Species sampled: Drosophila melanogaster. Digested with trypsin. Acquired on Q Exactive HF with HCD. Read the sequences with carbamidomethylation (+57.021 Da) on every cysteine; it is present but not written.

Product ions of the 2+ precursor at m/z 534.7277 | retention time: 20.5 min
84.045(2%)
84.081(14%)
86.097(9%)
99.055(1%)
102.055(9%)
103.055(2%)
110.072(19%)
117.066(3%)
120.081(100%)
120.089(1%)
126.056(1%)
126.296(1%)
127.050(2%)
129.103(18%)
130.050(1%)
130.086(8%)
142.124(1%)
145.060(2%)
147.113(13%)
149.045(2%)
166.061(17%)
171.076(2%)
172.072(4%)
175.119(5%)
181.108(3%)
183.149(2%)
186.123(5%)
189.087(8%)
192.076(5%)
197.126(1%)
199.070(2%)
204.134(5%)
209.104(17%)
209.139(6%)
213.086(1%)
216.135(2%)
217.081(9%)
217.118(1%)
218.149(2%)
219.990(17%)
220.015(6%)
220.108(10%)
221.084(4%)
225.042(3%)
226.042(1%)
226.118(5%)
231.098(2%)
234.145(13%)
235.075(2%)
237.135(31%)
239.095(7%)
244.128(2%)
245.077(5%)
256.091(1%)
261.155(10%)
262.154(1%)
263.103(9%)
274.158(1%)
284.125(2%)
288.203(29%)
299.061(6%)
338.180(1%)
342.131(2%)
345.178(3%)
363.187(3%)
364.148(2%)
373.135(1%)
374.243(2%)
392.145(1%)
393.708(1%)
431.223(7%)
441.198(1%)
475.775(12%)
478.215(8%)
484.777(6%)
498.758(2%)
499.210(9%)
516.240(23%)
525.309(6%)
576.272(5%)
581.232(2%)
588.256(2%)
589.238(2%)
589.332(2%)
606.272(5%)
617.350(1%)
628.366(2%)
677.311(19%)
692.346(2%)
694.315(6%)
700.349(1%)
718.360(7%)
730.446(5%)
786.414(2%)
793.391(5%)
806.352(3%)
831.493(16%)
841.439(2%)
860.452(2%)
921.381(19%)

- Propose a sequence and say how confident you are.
  FN(+0.98)EAQDESK
ID confidence: near certain, 99%
Competing matches: none

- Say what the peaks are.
  84.045  immonium E-H2O
84.081  immonium K-NH3
102.055  immonium E
120.081  immonium F
129.103  y1-H2O
130.086  y1-NH3
147.113  y1
216.135  y2-H2O
217.118  y2-NH3
231.098  y4-NH3^2
234.145  y2
263.103  b2
345.178  y3-H2O
363.187  y3
364.148  a3
373.135  int. QDE
392.145  b3
478.215  y4
606.272  y5
677.311  y6
806.352  y7
921.381  y8